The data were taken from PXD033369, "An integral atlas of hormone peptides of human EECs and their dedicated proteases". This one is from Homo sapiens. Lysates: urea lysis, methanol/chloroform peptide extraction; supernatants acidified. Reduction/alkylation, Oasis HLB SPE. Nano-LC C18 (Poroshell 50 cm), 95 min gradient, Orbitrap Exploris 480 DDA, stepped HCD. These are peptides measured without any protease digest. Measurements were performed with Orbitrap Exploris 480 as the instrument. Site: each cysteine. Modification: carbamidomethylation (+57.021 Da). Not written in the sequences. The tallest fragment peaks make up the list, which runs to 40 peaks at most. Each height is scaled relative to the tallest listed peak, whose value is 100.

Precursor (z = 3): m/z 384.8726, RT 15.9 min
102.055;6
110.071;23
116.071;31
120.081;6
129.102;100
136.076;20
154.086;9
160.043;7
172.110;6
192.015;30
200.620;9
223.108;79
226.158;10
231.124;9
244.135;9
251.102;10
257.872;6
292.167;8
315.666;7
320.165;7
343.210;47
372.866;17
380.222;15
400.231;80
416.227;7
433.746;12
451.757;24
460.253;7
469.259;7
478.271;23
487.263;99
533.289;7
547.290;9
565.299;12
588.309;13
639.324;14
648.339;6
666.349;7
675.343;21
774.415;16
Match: SYKVSTSGPRA (0.99)
Modifications: none
Mass error: +2.2 ppm
Explained intensity: 62%
Taxon: Homo sapiens
Order not shown by the fragments: P9-A11
Identified fragments:
ion	m/z
y3	343.210
y3^2+	172.110
y4	400.231
y4^2+	200.620
y5	487.263
y5^2+	244.135
y6	588.309
y7	675.343
y8	774.415
y9^2+	451.757
y10^2+	533.289
b2	251.102
b4	478.271
b5	565.299
b6	666.349
b4-H2O	460.253
b4-NH3^2+	231.124
b5-H2O	547.290
b6-H2O	648.339
a2	223.108
int(YK)	292.167
Imm-Y	136.076